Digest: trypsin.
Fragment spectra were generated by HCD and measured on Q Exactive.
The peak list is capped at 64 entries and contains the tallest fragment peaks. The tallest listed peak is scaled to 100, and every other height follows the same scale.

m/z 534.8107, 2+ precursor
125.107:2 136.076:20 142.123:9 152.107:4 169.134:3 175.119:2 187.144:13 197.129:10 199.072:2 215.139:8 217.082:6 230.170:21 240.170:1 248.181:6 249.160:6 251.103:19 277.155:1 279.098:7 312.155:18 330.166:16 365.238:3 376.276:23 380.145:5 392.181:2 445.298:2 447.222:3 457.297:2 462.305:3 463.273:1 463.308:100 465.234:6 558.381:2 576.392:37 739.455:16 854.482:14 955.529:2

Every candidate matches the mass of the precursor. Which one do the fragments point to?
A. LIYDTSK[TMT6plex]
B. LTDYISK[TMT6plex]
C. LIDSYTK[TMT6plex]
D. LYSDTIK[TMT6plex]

Option B.

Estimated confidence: confident, 99%
Fragment assignments: 463.308: y_2, 576.392: y_3, 376.276: y_1, 230.170: whole tag, 136.076: Y immonium, 251.103: int. DY-CO, 312.155: b_3-H2O, 330.166: b_3, 739.455: y_4, 854.482: y_5, 187.144: a_2, 197.129: b_2-H2O, 215.139: b_2, 279.098: int. DY, 249.160: int. YI-CO, 217.082: int. TD, 380.145: int. TDY, 392.181: int. DYI, 445.298: y_2-H2O, 955.529: y_6, 199.072: int. TD-H2O, 558.381: y_3-H2O, 277.155: int. YI